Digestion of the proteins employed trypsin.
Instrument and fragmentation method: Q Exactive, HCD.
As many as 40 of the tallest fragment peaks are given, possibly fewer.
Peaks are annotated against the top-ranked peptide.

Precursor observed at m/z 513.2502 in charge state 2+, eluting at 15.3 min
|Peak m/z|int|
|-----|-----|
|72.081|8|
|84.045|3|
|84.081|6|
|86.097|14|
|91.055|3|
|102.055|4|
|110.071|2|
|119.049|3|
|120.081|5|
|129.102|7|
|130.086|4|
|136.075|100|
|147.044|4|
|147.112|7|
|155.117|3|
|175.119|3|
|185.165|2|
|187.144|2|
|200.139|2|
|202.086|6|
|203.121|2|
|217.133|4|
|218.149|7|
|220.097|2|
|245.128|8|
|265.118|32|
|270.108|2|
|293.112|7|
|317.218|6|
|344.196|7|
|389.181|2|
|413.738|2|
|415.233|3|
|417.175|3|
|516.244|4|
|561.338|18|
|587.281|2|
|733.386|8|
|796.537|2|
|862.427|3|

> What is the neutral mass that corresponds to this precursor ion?
Applying (m/z − 1.00728) × 2 yields 1024.486 Da.

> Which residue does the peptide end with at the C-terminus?
K, that is, lysine.

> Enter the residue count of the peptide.
A total of 9 residues.

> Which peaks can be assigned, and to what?
72.081 = immonium V; 84.045 = immonium E-H2O; 84.081 = immonium K-NH3; 102.055 = immonium E; 120.081 = immonium F; 129.102 = y1-H2O; 130.086 = y1-NH3; 136.075 = immonium Y; 147.112 = y1; 200.139 = y2-H2O; 217.133 = int(PF-CO); 218.149 = y2; 245.128 = int(PF); 265.118 = a2; 270.108 = int(GDP); 293.112 = b2; 317.218 = y3; 344.196 = int(PFV); 415.233 = int(PFVA); 417.175 = int(GDPF); 561.338 = y5; 733.386 = y7; 862.427 = y8

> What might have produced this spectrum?
YEGDPFVAK (99%)

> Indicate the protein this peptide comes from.
Acetamidase/formamidase (COPRO5265_0613, B5Y871, Coprothermobacter proteolyticus), residues 100 to 108.